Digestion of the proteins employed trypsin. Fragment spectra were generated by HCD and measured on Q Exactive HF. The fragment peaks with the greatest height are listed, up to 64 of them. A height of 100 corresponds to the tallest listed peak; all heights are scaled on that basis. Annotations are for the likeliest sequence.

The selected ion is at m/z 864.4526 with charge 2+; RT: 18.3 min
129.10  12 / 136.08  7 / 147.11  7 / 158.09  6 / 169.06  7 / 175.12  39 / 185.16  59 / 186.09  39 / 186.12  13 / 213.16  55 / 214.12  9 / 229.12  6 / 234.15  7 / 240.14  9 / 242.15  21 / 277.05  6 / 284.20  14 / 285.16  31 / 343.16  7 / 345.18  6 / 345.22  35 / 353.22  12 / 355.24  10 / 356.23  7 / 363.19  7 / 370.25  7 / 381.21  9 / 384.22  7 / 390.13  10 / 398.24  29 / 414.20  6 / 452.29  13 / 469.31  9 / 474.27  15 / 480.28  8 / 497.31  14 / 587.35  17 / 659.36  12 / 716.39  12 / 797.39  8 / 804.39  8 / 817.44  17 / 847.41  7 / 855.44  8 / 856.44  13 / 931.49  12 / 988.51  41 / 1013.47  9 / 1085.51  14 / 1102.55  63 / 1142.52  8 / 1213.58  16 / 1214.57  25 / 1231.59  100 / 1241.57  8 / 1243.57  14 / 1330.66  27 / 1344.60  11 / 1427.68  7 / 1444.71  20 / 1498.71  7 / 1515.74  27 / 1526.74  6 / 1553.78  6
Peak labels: {"y1": 175.12, "y3": 345.22, "y4": 474.27, "y5": 587.35, "y6": 716.39, "y7": 817.44, "y8": 931.49, "y9": 988.51, "y10": 1102.55, "y11": 1231.59, "y12": 1330.66, "y13": 1444.71, "y14": 1515.74, "b2": 213.16, "b3": 284.20, "b4": 398.24, "b5": 497.31, "b15": 1553.78, "y1-17": 158.09, "y11-18": 1213.58, "y11-17": 1214.57, "y13-17": 1427.68, "y14-17": 1498.71, "b4-17": 381.21, "b5-17": 480.28, "a2": 185.16, "a4": 370.25, "a5": 469.31, "internal AN": 186.09, "internal NV-28": 186.12, "internal NV": 214.12, "internal VE": 229.12, "internal VAN": 285.16, "internal NVE": 343.16, "internal VANV": 384.22, "internal ANVE": 414.20}
Match: LVANVENGNTELEGLR
Posterior probability: 99%
Mods: none | Calculated monoisotopic mass: 1726.8850 Da | Intensity explained: 75% | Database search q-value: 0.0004 | Neutral mass: 1726.891 Da